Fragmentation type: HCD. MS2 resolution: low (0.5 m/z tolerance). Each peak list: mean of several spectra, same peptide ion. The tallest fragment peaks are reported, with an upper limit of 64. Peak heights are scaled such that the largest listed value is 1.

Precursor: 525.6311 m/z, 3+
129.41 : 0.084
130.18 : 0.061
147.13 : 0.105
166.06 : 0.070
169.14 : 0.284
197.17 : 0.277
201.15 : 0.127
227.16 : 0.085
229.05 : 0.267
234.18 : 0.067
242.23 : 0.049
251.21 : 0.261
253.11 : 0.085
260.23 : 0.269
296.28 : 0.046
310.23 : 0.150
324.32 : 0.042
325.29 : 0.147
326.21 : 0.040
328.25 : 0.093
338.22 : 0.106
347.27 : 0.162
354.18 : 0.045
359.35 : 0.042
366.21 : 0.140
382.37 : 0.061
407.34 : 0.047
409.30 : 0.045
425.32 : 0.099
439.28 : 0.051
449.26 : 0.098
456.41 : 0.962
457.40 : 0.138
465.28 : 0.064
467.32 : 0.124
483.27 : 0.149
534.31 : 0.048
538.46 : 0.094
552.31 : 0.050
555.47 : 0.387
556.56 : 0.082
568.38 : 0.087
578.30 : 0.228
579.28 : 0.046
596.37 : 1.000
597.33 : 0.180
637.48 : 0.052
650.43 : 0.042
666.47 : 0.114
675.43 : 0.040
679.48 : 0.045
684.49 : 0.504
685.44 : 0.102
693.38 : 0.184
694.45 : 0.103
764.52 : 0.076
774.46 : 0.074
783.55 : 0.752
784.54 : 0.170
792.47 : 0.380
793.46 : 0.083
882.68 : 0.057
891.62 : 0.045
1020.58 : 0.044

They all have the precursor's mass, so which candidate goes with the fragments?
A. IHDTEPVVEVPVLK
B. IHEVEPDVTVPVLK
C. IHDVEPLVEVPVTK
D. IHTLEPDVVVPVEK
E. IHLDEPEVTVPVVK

Candidate A: IHDTEPVVEVPVLK.

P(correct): 99%
Fragment assignments: 596.37 (b5), 456.41 (y4), 783.55 (y7), 684.49 (y6), 555.47 (y5), 792.47 (b7), 260.23 (y2), 251.21 (b2), 578.30 (b5-H2O), 693.38 (b6), 597.33 (b5 isotope), 784.54 (y7 isotope), 347.27 (b6++), 366.21 (b3), 457.40 (y4 isotope), 467.32 (b4), 666.47 (y6-H2O), 338.22 (a3), 147.13 (y1), 694.45 (b6 isotope), 685.44 (y6 isotope), 449.26 (b4-H2O), 538.46 (y5-NH3), 568.38 (a5), 793.46 (b7 isotope), 556.56 (y5 isotope), 774.46 (b7-H2O), 882.68 (y8), 242.23 (y2-H2O), 579.28 (b5-H2O isotope), 891.62 (b8), 1020.58 (b9), 359.35 (y3), 675.43 (b6-H2O)